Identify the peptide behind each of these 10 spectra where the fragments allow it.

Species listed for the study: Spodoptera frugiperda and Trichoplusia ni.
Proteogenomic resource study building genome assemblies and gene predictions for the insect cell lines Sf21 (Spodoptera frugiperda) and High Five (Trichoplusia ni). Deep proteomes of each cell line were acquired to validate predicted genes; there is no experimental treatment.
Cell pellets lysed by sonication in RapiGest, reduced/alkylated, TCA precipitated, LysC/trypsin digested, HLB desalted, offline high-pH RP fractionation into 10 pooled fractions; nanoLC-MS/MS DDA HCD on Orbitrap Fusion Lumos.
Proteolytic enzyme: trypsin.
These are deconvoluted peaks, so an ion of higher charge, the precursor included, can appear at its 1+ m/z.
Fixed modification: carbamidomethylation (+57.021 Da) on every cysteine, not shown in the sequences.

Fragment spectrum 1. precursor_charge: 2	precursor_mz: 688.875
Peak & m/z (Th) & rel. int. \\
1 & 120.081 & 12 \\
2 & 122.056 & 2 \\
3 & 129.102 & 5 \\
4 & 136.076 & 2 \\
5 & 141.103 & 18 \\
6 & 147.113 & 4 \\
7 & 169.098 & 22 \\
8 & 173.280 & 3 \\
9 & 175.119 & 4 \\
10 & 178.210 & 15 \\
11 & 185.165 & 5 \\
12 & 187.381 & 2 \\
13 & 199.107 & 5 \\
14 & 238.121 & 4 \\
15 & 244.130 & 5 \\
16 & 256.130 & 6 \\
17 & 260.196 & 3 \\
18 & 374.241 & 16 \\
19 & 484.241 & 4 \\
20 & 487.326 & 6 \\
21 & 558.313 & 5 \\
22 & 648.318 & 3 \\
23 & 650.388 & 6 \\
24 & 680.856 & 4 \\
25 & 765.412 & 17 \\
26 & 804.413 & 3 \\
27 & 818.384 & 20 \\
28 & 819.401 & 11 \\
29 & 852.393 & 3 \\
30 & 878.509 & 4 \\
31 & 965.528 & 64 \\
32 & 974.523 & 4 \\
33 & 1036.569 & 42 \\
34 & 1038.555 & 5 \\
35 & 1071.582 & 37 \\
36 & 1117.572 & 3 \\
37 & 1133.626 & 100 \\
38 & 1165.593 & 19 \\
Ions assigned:
| m/z | ion |
|---|---|
| 147.113 | y1 |
| 260.196 | y2 |
| 374.241 | y3 |
| 487.326 | y4 |
| 650.388 | y5 |
| 765.412 | y6 |
| 878.509 | y7 |
| 965.528 | y8 |
| 1036.569 | y9 |
| 1133.626 | y10 |
| 244.130 | b3 |
| 1117.572 | b11 |
| 129.102 | y1-18 |
| 558.313 | y10-18^2+ |
| 141.103 | internal PA-28 |
| 169.098 | internal PA |
| 238.121 | internal PAS-18 |
| 256.130 | internal PAS |
| 484.241 | internal PASLN[+0.9840] |
| 136.076 | immonium Y |
Proposed peptide: SGVPASLN[+0.9840]YINLK, firm, 99%
Elemental formula: C62H101N15O20
Precursor neutral mass: 1375.735 Da

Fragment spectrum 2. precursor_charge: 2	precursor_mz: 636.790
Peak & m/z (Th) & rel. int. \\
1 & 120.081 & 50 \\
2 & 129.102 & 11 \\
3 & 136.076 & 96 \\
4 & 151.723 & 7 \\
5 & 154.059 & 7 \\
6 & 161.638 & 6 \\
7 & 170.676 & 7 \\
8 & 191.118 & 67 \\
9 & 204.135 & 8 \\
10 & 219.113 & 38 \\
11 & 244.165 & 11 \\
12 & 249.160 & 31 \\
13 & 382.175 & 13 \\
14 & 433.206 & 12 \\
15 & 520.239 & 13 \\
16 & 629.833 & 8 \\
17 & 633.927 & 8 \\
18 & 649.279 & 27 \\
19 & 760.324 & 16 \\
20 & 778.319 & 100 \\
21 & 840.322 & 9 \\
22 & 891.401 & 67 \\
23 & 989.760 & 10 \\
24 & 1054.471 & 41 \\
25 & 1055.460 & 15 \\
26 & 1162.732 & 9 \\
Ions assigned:
| m/z | ion |
|---|---|
| 204.135 | y2 |
| 433.206 | y4 |
| 520.239 | y5 |
| 649.279 | y6 |
| 778.319 | y7 |
| 891.401 | y8 |
| 1054.471 | y9 |
| 219.113 | b2 |
| 382.175 | b3 |
| 129.102 | y1-18 |
| 760.324 | y7-18 |
| 191.118 | a2 |
| 120.081 | immonium F |
| 136.076 | immonium Y |
Proposed peptide: AFYLEESNN[+0.9840]GK, good, 90% or AFYLEESN[+0.9840]NGK, speculative, 10%
Elemental formula: C56H81N13O21
Protein: Uncharacterized protein LOC113505498 (LOC113505498, A0A7E5WU17)
Precursor neutral mass: 1271.565 Da

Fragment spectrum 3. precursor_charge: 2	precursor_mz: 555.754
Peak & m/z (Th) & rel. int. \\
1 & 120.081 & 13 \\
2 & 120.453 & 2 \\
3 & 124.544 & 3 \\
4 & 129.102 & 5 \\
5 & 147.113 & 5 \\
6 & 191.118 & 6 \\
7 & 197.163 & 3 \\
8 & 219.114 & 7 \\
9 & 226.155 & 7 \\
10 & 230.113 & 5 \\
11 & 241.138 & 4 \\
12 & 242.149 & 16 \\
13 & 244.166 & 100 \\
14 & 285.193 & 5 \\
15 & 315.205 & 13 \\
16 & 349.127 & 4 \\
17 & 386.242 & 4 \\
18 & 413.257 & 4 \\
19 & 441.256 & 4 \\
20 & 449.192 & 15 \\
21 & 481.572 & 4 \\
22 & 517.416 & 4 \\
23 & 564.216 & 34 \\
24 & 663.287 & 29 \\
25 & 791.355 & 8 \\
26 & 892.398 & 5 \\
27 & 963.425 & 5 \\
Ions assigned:
| m/z | ion |
|---|---|
| 449.192 | y3 |
| 564.216 | y4 |
| 663.287 | y5 |
| 791.355 | y6 |
| 892.398 | y7 |
| 963.425 | y8 |
| 219.114 | b2 |
| 191.118 | a2 |
| 120.081 | immonium F |
Proposed peptide: FATQVN[+0.9840]NCR, firm, 98%
Elemental formula: C45H71N15O16S
Precursor neutral mass: 1109.493 Da

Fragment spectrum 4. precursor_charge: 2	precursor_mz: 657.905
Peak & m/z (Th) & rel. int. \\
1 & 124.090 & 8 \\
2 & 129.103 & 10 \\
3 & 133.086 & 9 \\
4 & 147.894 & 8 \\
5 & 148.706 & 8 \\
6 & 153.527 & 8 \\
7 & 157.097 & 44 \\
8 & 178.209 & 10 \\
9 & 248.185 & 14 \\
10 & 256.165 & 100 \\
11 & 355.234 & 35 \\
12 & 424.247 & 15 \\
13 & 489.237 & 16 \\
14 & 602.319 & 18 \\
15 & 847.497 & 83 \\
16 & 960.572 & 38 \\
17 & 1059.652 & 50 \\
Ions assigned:
| m/z | ion |
|---|---|
| 847.497 | y7 |
| 424.247 | y7^2+ |
| 960.572 | y8 |
| 1059.652 | y9 |
| 157.097 | b1 |
| 256.165 | b2 |
| 355.234 | b3 |
| 129.103 | a1 |
| 489.237 | internal LPYD |
| 602.319 | internal PYDLI |
Proposed peptide: [+43.0058]-LVVLPYDLIVK, tentative, 40%
Precursor neutral mass: 1313.795 Da

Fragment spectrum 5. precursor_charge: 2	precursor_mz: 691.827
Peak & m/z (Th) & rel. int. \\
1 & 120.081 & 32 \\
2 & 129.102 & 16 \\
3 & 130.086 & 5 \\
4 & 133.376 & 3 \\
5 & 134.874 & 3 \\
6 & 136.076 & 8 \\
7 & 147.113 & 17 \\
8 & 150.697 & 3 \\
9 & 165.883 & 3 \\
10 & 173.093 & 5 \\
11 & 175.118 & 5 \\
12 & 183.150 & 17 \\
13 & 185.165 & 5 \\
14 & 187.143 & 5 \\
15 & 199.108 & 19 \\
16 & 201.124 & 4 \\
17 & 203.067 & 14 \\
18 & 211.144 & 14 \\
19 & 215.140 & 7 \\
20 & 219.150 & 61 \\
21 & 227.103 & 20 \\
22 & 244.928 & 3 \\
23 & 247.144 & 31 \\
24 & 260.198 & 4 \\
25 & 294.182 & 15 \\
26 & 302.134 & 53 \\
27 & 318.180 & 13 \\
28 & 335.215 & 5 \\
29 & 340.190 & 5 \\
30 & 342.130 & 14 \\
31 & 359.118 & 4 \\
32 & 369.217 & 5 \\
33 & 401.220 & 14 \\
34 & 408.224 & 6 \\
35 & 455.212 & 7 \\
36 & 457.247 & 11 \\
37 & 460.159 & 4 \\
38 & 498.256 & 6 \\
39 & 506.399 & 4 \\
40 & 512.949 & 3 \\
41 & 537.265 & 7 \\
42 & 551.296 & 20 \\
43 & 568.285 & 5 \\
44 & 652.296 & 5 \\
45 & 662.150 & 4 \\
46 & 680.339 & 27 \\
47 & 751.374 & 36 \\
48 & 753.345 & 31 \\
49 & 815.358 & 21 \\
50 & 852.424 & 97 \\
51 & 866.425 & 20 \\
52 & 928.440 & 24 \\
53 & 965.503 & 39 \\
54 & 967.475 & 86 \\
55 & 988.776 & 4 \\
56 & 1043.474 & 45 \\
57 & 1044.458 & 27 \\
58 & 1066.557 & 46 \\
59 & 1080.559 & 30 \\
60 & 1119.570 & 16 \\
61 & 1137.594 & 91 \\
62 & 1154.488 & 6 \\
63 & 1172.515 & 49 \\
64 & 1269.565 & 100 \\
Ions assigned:
| m/z | ion |
|---|---|
| 147.113 | y1 |
| 294.182 | y2 |
| 457.247 | y3 |
| 815.358 | y6 |
| 928.440 | y7 |
| 1043.474 | y8 |
| 1172.515 | y9 |
| 1269.565 | y10 |
| 211.144 | b2 |
| 340.190 | b3 |
| 455.212 | b4 |
| 129.102 | y1-18 |
| 130.086 | y1-17 |
| 568.285 | y4-18 |
| 1154.488 | y9-18 |
| 183.150 | a2 |
| 342.130 | internal PEN[+0.9840] |
| 359.118 | internal NDE |
| 120.081 | immonium F |
| 136.076 | immonium Y |
Proposed peptide: LPEN[+0.9840]LNDEYFK, firm, 99%
Elemental formula: C63H91N13O22
Protein: Large ribosomal subunit protein eL6 (LOC113503104, A0A7E5WJ27)
Precursor neutral mass: 1381.639 Da

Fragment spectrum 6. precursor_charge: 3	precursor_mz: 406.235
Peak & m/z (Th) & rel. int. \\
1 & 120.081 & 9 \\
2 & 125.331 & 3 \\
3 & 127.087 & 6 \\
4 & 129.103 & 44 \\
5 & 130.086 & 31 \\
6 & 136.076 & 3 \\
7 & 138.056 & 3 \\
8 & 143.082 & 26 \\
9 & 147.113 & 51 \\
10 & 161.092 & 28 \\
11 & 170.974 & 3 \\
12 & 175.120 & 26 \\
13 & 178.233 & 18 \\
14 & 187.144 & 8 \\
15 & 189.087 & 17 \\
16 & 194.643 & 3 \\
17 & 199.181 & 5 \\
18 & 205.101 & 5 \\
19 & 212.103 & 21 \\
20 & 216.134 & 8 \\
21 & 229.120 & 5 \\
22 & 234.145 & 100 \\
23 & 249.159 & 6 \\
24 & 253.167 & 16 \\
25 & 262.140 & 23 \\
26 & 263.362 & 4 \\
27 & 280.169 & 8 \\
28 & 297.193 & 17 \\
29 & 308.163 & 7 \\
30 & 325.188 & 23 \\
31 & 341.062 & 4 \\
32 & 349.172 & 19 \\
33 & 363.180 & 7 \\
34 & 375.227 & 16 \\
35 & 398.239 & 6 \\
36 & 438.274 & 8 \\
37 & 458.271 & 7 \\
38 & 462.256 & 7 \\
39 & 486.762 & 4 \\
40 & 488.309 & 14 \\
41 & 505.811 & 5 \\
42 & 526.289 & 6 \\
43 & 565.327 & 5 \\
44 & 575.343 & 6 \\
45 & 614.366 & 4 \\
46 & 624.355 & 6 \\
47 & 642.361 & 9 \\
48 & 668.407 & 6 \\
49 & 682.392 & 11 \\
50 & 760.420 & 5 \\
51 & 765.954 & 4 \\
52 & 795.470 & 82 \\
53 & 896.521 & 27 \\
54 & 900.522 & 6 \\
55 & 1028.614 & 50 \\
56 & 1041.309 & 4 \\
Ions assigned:
| m/z | ion |
|---|---|
| 147.113 | y1 |
| 234.145 | y2 |
| 349.172 | y3 |
| 462.256 | y4 |
| 575.343 | y5 |
| 1028.614 | y9 |
| 565.327 | y10^2+ |
| 189.087 | b2 |
| 458.271 | b4 |
| 642.361 | b6 |
| 129.103 | y1-18 |
| 130.086 | y1-17 |
| 216.134 | y2-18 |
| 505.811 | y9-18^2+ |
| 624.355 | b6-18 |
| 161.092 | a2 |
| 614.366 | a6 |
| 229.120 | internal LD |
| 526.289 | internal PSLLD |
Proposed peptide: STIRPSLLDSK, firm, 99%
Elemental formula: C52H93N15O18
Precursor neutral mass: 1215.683 Da

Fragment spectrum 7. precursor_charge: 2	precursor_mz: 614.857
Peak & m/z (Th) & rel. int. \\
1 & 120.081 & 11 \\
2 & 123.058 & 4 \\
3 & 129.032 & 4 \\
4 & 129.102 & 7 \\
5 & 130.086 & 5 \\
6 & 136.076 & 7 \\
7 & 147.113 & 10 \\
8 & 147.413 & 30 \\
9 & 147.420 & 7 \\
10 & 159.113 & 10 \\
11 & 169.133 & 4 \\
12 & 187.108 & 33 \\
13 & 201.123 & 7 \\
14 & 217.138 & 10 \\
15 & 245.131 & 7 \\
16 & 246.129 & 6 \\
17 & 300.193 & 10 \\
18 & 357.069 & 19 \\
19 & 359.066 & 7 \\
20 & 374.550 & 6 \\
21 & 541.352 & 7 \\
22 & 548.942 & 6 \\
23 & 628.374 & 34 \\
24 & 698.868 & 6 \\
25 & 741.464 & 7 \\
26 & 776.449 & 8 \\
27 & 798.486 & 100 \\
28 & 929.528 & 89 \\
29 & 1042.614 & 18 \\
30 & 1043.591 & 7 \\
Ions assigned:
| m/z | ion |
|---|---|
| 541.352 | y5 |
| 628.374 | y6 |
| 741.464 | y7 |
| 798.486 | y8 |
| 929.528 | y9 |
| 1042.614 | y10 |
| 187.108 | b2 |
| 300.193 | b3 |
| 159.113 | a2 |
| 201.123 | internal LS |
| 217.138 | internal IM-28 |
| 245.131 | internal IM |
Proposed peptide: SVIMGLSPIVGR, firm, 99%
Elemental formula: C54H97N15O15S
Precursor neutral mass: 1227.699 Da

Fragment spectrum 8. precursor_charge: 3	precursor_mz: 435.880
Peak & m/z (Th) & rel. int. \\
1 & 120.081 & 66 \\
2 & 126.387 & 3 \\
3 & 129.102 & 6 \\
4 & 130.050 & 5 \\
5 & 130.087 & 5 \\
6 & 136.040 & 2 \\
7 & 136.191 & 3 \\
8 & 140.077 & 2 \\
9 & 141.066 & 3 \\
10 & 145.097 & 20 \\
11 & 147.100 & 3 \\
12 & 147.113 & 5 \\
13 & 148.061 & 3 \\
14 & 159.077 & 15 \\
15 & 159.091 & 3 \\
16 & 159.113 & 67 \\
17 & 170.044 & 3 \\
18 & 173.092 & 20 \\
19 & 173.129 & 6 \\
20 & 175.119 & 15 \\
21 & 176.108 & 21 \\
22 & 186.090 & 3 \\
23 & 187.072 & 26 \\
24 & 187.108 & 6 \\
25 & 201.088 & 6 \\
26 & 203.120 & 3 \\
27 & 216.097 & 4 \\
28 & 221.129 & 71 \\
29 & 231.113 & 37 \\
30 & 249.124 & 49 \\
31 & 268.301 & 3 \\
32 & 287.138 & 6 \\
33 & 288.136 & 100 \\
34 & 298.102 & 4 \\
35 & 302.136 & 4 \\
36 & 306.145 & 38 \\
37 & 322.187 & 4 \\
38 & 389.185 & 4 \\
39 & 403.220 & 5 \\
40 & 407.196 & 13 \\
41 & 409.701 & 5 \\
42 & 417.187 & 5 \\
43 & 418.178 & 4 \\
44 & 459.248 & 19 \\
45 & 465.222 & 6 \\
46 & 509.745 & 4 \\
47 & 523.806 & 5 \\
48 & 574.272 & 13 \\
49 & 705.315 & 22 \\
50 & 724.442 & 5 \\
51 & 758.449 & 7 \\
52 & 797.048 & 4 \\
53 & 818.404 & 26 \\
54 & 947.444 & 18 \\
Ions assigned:
| m/z | ion |
|---|---|
| 175.119 | y1 |
| 322.187 | y2 |
| 459.248 | y3 |
| 574.272 | y4 |
| 705.315 | y5 |
| 818.404 | y6 |
| 409.701 | y6^2+ |
| 947.444 | y7 |
| 509.745 | y8^2+ |
| 187.108 | b2 |
| 465.222 | y7-18^2+ |
| 159.113 | a2 |
| 302.136 | internal TAE |
| 120.081 | immonium F |
Proposed peptide: SVTAELMDHFR, firm, 99%
Elemental formula: C56H88N16O18S
Precursor neutral mass: 1304.618 Da

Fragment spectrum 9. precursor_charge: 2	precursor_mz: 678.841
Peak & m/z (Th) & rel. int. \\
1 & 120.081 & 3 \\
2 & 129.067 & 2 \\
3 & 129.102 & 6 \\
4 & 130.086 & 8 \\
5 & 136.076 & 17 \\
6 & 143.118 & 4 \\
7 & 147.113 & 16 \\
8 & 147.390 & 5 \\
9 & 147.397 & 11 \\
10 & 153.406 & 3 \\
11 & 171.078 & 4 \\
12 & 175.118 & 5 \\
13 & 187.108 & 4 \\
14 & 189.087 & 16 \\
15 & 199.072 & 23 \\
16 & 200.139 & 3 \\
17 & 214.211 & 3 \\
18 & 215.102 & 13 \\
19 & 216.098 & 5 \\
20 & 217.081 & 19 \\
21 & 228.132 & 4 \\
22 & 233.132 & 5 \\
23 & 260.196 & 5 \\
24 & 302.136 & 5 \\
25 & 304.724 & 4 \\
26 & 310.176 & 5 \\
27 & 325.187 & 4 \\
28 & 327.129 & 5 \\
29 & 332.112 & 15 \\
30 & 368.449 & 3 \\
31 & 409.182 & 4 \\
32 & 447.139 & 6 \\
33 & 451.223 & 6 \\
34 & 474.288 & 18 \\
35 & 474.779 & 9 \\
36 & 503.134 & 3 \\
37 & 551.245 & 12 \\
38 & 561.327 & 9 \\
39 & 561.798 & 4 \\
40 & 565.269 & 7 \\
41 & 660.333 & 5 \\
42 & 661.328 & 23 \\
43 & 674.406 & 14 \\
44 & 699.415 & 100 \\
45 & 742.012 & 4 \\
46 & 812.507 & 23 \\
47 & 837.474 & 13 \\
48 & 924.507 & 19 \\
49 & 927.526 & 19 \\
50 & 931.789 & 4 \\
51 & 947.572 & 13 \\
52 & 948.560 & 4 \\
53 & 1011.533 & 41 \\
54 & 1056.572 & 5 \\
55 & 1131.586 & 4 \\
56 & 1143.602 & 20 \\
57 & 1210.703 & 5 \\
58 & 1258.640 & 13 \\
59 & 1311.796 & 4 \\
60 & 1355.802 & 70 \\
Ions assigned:
| m/z | ion |
|---|---|
| 147.113 | y1 |
| 260.196 | y2 |
| 474.288 | y4 |
| 561.327 | y5 |
| 674.406 | y6 |
| 837.474 | y7 |
| 924.507 | y8 |
| 1011.533 | y9 |
| 217.081 | b2 |
| 129.102 | y1-18 |
| 130.086 | y1-17 |
| 561.798 | y10-17^2+ |
| 199.072 | b2-18 |
| 327.129 | b3-18 |
| 189.087 | a2 |
| 302.136 | internal SDV |
| 136.076 | immonium Y |
Proposed peptide: DTQSSYLSDVLK at M+1, firm, 99%
Elemental formula: C58H94N14O23
Protein: DNA 5'-3' helicase (LOC113492786, A0A7E5VDB0)
Precursor neutral mass: 1355.667 Da (M+1 peak)

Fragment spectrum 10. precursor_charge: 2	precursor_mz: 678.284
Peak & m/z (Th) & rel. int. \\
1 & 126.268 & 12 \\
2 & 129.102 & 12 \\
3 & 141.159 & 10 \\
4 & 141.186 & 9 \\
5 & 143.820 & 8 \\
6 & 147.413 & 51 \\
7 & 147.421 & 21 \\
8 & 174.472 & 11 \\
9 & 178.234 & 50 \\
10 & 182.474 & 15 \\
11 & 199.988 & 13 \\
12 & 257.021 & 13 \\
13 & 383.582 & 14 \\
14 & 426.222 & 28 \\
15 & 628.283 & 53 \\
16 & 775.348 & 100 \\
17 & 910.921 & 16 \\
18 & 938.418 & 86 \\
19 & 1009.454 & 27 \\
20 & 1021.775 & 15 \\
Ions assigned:
| m/z | ion |
|---|---|
| 426.222 | y3 |
| 628.283 | y5 |
| 775.348 | y6 |
| 938.418 | y7 |
| 1009.454 | y8 |
Proposed peptide: SDGSAYFSDHNR, good, 90%
Elemental formula: C56H78N18O22
Protein: Coiled-coil domain-containing protein 102A-like (LOC113494335, A0A7E5VJG4)
Precursor neutral mass: 1354.553 Da